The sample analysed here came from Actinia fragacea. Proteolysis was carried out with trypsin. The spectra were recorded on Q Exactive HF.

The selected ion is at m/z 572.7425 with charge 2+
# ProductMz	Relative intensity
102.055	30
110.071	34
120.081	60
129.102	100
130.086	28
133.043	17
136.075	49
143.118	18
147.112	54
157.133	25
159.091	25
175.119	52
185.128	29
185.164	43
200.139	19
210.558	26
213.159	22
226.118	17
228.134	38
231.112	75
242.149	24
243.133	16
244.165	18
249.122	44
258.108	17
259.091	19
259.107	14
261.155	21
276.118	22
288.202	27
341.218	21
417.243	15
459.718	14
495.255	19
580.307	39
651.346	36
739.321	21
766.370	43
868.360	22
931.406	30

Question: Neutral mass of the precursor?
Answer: 1143.470 Da, i.e. (m/z − 1.00728) × 2.

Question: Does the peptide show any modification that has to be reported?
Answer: None to report.

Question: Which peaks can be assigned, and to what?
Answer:
147.112 y1 +K
261.155 y2 +N
495.255 y4 +SF
739.321 y6 +DE
868.360 y7 +E
129.102 y1-H2O
130.086 y1-NH3
259.107 b2-H2O
102.055 a1
249.122 a2
120.081 imm. F

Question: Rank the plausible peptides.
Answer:
* EFEDESFNK [99%]

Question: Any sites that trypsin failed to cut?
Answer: No, none.

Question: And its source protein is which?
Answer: Hephaestin-like protein isoform X1 (LOC116308768, A0A6P8J5W3, Actinia tenebrosa), residues 797 to 805.